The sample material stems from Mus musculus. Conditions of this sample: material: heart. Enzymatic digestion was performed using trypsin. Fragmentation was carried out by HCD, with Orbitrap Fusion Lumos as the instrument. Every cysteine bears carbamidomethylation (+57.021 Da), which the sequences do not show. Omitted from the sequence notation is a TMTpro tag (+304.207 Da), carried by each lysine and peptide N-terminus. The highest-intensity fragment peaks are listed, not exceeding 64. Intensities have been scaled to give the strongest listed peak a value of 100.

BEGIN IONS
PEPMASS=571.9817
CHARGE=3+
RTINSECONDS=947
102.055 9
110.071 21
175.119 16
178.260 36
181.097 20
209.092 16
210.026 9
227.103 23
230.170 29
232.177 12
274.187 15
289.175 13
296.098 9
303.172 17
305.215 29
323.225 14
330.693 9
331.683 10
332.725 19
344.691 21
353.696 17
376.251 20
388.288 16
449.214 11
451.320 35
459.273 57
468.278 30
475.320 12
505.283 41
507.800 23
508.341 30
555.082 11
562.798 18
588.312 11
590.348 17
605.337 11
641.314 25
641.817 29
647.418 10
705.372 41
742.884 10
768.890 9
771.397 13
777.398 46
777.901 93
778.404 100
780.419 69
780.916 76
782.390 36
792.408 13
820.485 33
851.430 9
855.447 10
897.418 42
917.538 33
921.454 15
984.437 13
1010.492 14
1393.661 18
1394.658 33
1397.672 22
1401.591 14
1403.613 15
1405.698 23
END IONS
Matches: {"AVDDSEEGRK": "very high"}
Mods: only the fixed ones
Precursor mass error: +2.5 ppm
Explained intensity: 18%
Bond coverage: 8 of 9
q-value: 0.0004
Measured neutral mass: 1712.923 Da
Order taken from the database: G8-R9
Peak labels:
mz,ion
451.320,y1
332.725,y3^2
505.283,y6^2
562.798,y7^2
376.251,b1
475.320,b2
590.348,b3
705.372,b4
792.408,b5
921.454,b6
647.418,y3-NH3
102.055,imm(E)
305.215,whole tag